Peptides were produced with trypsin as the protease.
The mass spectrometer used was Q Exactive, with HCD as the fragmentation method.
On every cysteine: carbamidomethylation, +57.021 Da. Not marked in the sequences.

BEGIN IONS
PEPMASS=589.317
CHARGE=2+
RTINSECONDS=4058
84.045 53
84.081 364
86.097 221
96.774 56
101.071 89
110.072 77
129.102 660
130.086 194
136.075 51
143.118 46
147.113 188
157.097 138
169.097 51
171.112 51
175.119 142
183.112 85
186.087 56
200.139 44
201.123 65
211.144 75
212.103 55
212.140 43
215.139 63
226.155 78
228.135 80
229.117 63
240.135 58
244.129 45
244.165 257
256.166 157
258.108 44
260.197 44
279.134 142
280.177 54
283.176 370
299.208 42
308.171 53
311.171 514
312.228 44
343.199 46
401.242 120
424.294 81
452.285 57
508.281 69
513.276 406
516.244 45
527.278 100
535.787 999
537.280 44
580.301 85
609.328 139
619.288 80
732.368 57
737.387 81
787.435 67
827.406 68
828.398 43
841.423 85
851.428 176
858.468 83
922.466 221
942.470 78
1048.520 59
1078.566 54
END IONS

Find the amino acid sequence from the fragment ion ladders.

The precursor m/z of 589.317 at charge 2+ translates to a neutral mass of 1176.619 Da.

For the y series, read from the C-terminus and start from water plus a proton (19.018):
y1 147.113: +128.095 = K
y2 260.197: +113.084 = L/I
y4 508.281: +248.084 = a gap that fits M(+15.99) + T (order open)
y5 609.328: +101.047 = T
y6 737.387: +128.059 = Q
y7 851.428: +114.041 = N
y8 922.466: +71.038 = A
y 1078.566: +156.100 = a gap that fits R, or G + V (order open)
Final y -> MH+: 99.06 = V

b ions in order from the N-terminus, measured from a proton (1.007):
b 157.097: +156.090 = a gap that fits R, or G + V (order open)
b 256.166: +99.069 = V

Joining the ladders at b 157.097 and y 1078.566: 57.03 = G

Together the steps give VGVANQT{248.084}LK, with each open stretch written as its mass. L stands for leucine or isoleucine, which have the same mass.

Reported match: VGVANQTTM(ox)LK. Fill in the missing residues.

The gap of 248.084 is TM(ox), calculated 248.083.
Its calculated mass is 1176.617 Da, and the precursor gives 1176.619.

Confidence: secure
Assigned peaks: 84.05 [Imm-Q-NH3] | 84.08 [Imm-K-NH3] | 86.10 [Imm-L/I] | 101.07 [Imm-Q] | 129.10 [a2] | 130.09 [y1-NH3] | 147.11 [y1] | 157.10 [b2] | 228.14 [internal GVA] | 256.17 [b3] | 260.20 [y2] | 508.28 [y4] | 609.33 [y5] | 737.39 [y6] | 787.44 [y7-CH4SO] | 851.43 [y7] | 858.47 [y8-CH4SO] | 922.47 [y8] | 1078.57 [y10]